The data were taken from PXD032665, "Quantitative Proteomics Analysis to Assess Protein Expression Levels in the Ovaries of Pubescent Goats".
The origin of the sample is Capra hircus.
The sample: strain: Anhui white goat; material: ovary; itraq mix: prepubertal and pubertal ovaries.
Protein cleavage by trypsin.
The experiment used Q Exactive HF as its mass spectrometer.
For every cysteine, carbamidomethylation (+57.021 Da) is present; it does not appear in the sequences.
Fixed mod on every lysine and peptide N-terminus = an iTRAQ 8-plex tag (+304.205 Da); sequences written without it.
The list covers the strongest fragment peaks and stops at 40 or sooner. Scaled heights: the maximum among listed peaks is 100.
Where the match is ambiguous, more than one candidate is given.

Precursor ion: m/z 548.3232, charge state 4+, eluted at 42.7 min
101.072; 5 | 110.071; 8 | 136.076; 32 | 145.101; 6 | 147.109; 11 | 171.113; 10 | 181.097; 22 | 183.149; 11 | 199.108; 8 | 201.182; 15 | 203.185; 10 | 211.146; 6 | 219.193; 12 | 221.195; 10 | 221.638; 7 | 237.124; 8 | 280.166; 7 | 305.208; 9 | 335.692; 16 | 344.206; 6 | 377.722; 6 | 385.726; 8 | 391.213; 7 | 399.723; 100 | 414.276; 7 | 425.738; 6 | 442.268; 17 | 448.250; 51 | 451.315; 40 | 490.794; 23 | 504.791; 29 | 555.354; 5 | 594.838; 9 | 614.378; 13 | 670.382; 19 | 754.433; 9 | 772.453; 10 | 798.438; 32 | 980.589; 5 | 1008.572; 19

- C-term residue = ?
  Lysine [K].

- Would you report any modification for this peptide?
  No modifications to list.

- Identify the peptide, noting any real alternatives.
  {"HLDQPLPTVIGTYK": "99%"}

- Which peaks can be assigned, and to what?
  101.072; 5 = imm Q | 110.071; 8 = imm H | 136.076; 32 = imm Y | 145.101; 6 = ? | 147.109; 11 = ? | 171.113; 10 = internal-IG | 181.097; 22 = internal-PT-H2O | 183.149; 11 = ? | 199.108; 8 = internal-PT | 201.182; 15 = ? | 203.185; 10 = ? | 211.146; 6 = ? | 219.193; 12 = ? | 221.195; 10 = ? | 221.638; 7 = b1 2+ | 237.124; 8 = ? | 280.166; 7 = ? | 305.208; 9 = ? | 335.692; 16 = b3 2+ | 344.206; 6 = ? | 377.722; 6 = y4-H2O 2+ | 385.726; 8 = ? | 391.213; 7 = b4-NH3 2+ | 399.723; 100 = b4 2+ | 414.276; 7 = a1 | 425.738; 6 = ? | 442.268; 17 = b1 | 448.250; 51 = b5 2+ | 451.315; 40 = y1 | 490.794; 23 = ? | 504.791; 29 = b6 2+ | 555.354; 5 = b2 | 594.838; 9 = b8-H2O 2+ | 614.378; 13 = y2 | 670.382; 19 = b3 | 754.433; 9 = y4-H2O | 772.453; 10 = y4 | 798.438; 32 = b4 | 980.589; 5 = ? | 1008.572; 19 = b6

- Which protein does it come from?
  p125 (A0A8C2S8A2), residues 626 to 639 (not unique: other genes encoding it, 1).

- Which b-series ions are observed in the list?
  b1, b2, b3, b4, b5 and b6.

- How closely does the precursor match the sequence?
  Error in ppm: -1.5 (calculated m/z 548.3240).